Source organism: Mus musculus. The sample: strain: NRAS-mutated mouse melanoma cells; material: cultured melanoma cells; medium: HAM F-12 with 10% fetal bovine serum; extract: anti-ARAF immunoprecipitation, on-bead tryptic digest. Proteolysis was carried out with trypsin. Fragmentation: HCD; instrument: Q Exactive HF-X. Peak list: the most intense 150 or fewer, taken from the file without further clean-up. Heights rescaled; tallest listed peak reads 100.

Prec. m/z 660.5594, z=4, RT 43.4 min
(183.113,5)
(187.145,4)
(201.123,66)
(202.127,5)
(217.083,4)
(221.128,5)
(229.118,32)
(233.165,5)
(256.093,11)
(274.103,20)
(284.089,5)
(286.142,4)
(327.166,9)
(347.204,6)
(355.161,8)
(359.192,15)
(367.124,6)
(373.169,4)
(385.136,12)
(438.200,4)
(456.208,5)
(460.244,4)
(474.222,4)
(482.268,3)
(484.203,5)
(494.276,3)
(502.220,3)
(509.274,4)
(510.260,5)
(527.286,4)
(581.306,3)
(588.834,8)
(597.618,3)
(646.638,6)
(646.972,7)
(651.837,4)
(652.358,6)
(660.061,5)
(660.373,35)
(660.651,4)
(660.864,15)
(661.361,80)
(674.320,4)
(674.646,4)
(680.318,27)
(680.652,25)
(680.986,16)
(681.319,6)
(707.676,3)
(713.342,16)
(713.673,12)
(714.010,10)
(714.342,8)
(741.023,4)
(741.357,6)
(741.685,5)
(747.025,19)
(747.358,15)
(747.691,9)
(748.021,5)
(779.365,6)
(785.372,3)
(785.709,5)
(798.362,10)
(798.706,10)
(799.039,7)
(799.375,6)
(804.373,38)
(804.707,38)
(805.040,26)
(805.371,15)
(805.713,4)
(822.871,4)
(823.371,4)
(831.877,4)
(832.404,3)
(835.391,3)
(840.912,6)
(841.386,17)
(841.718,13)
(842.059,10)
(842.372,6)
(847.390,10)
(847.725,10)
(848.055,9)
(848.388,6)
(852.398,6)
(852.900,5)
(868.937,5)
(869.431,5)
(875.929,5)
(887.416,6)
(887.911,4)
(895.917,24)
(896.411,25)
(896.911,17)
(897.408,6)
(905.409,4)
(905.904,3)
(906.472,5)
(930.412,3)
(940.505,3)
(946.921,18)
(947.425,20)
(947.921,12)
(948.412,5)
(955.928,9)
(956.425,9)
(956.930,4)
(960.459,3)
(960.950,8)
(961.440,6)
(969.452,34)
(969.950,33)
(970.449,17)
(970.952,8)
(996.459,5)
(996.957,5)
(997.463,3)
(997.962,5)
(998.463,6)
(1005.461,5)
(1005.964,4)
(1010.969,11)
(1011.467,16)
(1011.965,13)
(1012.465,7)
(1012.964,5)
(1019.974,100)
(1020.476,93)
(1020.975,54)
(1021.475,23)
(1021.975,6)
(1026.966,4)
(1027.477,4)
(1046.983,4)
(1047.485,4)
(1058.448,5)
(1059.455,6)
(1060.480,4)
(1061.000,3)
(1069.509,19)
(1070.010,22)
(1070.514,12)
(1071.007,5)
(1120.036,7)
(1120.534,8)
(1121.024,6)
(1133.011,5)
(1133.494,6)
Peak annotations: y3 = 359.192 | y4 = 460.244 | y14²⁺ = 852.398 | y15²⁺ = 895.917 | y15³⁺ = 597.618 | y16²⁺ = 969.452 | y16³⁺ = 646.638 | y17²⁺ = 1019.974 | y17³⁺ = 680.318 | y18²⁺ = 1069.509 | y18³⁺ = 713.342 | y19²⁺ = 1120.036 | y19³⁺ = 747.025 | y20³⁺ = 785.372 | y21³⁺ = 804.373 | y22³⁺ = 847.390 | b2 = 229.118 | b3 = 286.142 | b5 = 502.220 | y15-NH3²⁺ = 887.416 | y16-H2O²⁺ = 960.459 | y16-NH3²⁺ = 960.950 | y17-H2O²⁺ = 1010.969 | y17-NH3²⁺ = 1011.467 | y18-NH3²⁺ = 1061.000 | b5-H2O = 484.203 | b17-H2O²⁺ = 955.928 | a2 = 201.123 | a5 = 474.222 | internal-DT = 217.083 | internal-GDT-H2O = 256.093 | internal-GDT = 274.103 | a2 iso1 = 202.127 | y16³⁺ iso1 = 646.972 | y17³⁺ iso1 = 680.652 | y17³⁺ iso2 = 680.986 | y17³⁺ iso3 = 681.319 | y18³⁺ iso1 = 713.673 | y18³⁺ iso2 = 714.010 | y18³⁺ iso3 = 714.342 | y19³⁺ iso1 = 747.358 | y19³⁺ iso2 = 747.691 | y19³⁺ iso3 = 748.021 | y20³⁺ iso1 = 785.709 | y21³⁺ iso1 = 804.707 | y21³⁺ iso2 = 805.040 | y21³⁺ iso3 = 805.371 | y22³⁺ iso1 = 847.725 | y22³⁺ iso2 = 848.055 | y22³⁺ iso3 = 848.388 | y14²⁺ iso1 = 852.900 | y15-NH3²⁺ iso1 = 887.911 | y15²⁺ iso1 = 896.411 | y15²⁺ iso2 = 896.911 | y15²⁺ iso3 = 897.408 | b17-H2O²⁺ iso1 = 956.425 | b17-H2O²⁺ iso2 = 956.930 | y16²⁺ iso1 = 969.950 | y16²⁺ iso2 = 970.449 | y16²⁺ iso3 = 970.952 | y17-NH3²⁺ iso1 = 1011.965 | y17-NH3²⁺ iso2 = 1012.465 | y17-NH3²⁺ iso3 = 1012.964 | y17²⁺ iso1 = 1020.476 | y17²⁺ iso2 = 1020.975 | y17²⁺ iso3 = 1021.475 | y18²⁺ iso1 = 1070.010 | y18²⁺ iso2 = 1070.514 | y18²⁺ iso3 = 1071.007 | y19²⁺ iso1 = 1120.534
Best hit: VEGDTVTFSFEMRSGREHNTPDK 99%
Formula: C111H171N33O40S; Precursor error: +0.1 ppm; Intensity explained: 66%; Backbone bonds with an ion: 11 of 22; Taxon: Mus musculus; Observed mass: 2638.208 Da; Order not shown by the fragments: F10-N19, P21-K23